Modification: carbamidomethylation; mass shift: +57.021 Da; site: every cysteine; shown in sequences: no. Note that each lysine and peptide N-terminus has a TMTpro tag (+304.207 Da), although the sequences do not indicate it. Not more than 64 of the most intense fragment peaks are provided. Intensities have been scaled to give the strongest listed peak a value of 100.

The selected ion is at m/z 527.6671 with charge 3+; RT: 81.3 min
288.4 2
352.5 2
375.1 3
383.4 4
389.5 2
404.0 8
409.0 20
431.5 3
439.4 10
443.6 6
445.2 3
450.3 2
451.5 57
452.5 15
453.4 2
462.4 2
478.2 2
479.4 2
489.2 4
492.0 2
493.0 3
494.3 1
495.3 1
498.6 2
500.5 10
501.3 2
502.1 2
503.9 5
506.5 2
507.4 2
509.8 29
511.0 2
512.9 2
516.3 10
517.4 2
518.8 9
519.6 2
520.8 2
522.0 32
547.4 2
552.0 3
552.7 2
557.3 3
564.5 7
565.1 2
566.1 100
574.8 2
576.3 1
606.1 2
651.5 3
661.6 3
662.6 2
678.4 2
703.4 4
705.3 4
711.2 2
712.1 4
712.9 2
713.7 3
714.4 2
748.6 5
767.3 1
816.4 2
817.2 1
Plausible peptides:
1. VEVALSNIK (prob. 0.99)
Precursor error: +0.0 ppm
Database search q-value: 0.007
From protein: Inhibitor of nuclear factor kappa-B kinase subunit alpha (CHUK, O15111)
Position in protein: 625-633
Precursor neutral mass: 1579.979 Da
Explained peaks: 383.4 y4²⁺; 409.0 b5²⁺; 451.5 y1; 500.5 b7-H2O²⁺; 509.8 b7²⁺; 522.0 precursor-H2O³⁺; 564.5 y2; 566.1 b8²⁺; 703.4 b4; 816.4 b5

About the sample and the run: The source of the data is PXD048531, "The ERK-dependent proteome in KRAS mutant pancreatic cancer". The origin of the sample is Homo sapiens. Digestion was done with trypsin. The peptide ions were fragmented by CID; the mass spectrometer was Orbitrap Fusion Lumos. MS2 resolution: low (0.5 m/z tolerance).